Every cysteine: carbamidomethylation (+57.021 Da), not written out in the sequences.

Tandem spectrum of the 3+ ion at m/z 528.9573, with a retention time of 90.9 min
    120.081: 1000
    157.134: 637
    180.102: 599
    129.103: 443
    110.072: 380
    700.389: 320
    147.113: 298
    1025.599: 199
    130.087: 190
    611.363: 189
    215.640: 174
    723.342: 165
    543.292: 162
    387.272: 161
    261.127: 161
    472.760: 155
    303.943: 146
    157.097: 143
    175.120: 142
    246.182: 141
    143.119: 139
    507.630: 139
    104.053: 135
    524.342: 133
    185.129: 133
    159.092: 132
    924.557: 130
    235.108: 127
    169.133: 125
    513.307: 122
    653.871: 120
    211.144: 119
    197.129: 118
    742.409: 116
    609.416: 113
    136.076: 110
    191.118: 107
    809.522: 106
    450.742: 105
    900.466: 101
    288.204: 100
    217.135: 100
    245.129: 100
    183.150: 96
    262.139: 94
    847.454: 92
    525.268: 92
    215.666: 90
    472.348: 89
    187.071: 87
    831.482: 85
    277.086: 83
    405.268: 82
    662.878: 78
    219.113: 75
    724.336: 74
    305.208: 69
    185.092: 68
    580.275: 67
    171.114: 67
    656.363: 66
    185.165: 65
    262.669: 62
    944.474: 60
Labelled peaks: y1-H2O+ at 129.103, Imm-H at 110.072, y1+ at 147.113, y9+ at 1025.599, y1-NH3+ at 130.087, b2+ at 261.127, y2+ at 246.182, precursor-CH4SO+++ at 507.630, Imm-M at 104.053, y8+ at 924.557, y9++ at 513.307, y12-H2O++ at 653.871, b2-CH4SO+ at 197.129, y5+ at 609.416, y7+ at 809.522, y4+ at 472.348, y7++ at 405.268, y12++ at 662.878, y5++ at 305.208
Match: LM[Oxidation]EGITDSLHLLVK
Certainty: 0.90
PTMs: oxidation on M2 | Molecular formula: C70H121N17O22S | Theoretical neutral mass: 1583.8593 Da | Backbone bonds with an ion: 8 of 13 | Protein match: Synaptopodin-2 (Synpo2, Q91YE8) | Observed mass: 1583.850 Da

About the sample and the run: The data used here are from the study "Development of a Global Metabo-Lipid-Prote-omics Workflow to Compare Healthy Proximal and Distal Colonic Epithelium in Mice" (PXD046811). Organism: Mus musculus. The sample: genotype: wild type; health: healthy. The digestion used trypsin. Data were collected with HCD fragmentation on Q Exactive HF-X.